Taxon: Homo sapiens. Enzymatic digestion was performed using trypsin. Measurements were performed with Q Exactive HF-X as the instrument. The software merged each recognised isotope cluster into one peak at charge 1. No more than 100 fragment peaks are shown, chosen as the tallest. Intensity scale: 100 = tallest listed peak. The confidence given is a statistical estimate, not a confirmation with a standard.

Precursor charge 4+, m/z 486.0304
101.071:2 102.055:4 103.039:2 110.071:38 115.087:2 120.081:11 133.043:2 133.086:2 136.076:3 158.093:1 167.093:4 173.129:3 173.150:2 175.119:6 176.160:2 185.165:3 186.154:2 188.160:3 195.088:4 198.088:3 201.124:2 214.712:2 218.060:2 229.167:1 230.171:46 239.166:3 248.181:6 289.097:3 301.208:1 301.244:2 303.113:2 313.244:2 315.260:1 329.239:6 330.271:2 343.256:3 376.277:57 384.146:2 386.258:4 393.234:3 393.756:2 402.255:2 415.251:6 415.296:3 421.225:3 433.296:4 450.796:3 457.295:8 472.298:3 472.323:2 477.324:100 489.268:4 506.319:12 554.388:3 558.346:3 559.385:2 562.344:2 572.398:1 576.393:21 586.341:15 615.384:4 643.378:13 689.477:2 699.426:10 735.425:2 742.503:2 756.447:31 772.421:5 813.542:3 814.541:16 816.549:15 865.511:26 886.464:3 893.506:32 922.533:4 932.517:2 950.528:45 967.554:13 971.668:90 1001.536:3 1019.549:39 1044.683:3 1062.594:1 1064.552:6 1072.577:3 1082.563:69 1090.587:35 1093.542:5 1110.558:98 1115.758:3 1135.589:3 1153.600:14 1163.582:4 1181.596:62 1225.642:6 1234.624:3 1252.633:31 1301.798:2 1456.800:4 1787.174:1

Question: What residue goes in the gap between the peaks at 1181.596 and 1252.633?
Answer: Peak-to-peak difference 71.037; matches alanine (A), residue mass 71.037.

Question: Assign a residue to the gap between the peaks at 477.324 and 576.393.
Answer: The gap is 99.069, which matches valine (V), residue mass 99.068.

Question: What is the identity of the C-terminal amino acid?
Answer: Lysine, written K.

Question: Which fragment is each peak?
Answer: 376.277: y1 +K(+229.16), 477.324: y2 +T, 239.166: y2^2, 576.393: y3 +V, 689.477: y4 +L, 329.239: b1 +(+229.16)-V, 457.295: b2 +Q, 586.341: b3 +E, 699.426: b4 +L, 756.447: b5 +G, 893.506: b6 +H, 950.528: b7 +G, 1110.558: b8 +C(+57.02), 1181.596: b9 +A, 1252.633: b10 +A, 742.503: y5-H2O, 813.542: y6-H2O, 932.517: b7-H2O, 1093.542: b8-NH3, 1163.582: b9-H2O, 1234.624: b10-H2O, 301.244: a1, 558.346: a3, 865.511: a6, 922.533: a7, 1082.563: a8, 1153.600: a9, 167.093: int(GH-CO), 173.129: int(VT-CO), 195.088: int(GH), 201.124: int(VT), 218.060: int(GC(+57.02)), 289.097: int(GC(+57.02)A), 303.113: int(C(+57.02)AA), 101.071: imm(Q), 102.055: imm(E), 110.071: imm(H), 133.043: imm(C(cam)), 230.171: tag ion

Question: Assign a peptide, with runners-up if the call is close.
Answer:
- (+229.16)-VQELGHGC(+57.02)AALVTK(+229.16) (99%)

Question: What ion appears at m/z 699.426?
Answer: Peak m/z 699.426 -> b4: the first 4 residues (VQEL), charge 1+.

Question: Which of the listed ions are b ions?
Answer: b1, b2, b3, b4, b5, b6, b7, b8, b9 and b10.

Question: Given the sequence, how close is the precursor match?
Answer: m/z (calc) = 486.0303; error = +0.3 ppm.